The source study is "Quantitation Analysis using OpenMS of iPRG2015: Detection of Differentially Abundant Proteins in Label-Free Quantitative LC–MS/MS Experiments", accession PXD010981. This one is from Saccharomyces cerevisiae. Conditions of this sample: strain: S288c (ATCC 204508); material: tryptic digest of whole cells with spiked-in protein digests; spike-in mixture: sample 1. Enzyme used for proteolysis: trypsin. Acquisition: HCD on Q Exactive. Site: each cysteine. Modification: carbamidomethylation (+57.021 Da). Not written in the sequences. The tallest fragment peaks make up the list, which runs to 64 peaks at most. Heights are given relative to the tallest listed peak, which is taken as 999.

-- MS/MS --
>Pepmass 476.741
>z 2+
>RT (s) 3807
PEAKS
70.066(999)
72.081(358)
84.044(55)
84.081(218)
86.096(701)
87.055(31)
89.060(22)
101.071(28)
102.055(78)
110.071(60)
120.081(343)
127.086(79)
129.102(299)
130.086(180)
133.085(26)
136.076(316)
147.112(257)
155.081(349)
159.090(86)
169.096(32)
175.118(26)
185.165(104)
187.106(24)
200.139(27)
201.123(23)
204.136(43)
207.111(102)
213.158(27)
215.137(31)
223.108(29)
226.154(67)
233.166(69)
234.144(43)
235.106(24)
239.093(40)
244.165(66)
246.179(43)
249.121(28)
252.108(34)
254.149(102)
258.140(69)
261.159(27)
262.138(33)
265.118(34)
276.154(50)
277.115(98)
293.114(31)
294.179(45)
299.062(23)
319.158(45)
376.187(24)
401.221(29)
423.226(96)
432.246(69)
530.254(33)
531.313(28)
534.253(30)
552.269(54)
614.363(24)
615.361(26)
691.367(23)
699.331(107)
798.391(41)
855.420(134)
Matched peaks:
147.112	y1
276.154	y2
423.226	y3
552.269	y4
699.331	y5
798.391	y6
855.420	y7
155.081	b2
254.149	b3
401.221	b4
530.254	b5
129.102	y1-H2O
130.086	y1-NH3
258.140	y2-H2O
534.253	y4-H2O
127.086	a2
226.154	a3
249.121	int(FE-CO)
277.115	int(FE)
376.187	int(VFE)
70.066	immonium P
72.081	immonium V
84.044	immonium E-H2O
84.081	immonium K-NH3
102.055	immonium E
120.081	immonium F
Match: PGVFEFEK
Estimated confidence: confident
Other contenders: -
PTMs: none
Explained intensity: 63%
Cleavages seen: 7 of 7
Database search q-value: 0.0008
Protein match: Phosphoglycerate kinase (PGK1, P00560)
Location: 338-345
Taxon: Saccharomyces cerevisiae
Measured neutral mass: 951.467 Da
Stretches of unproven order: none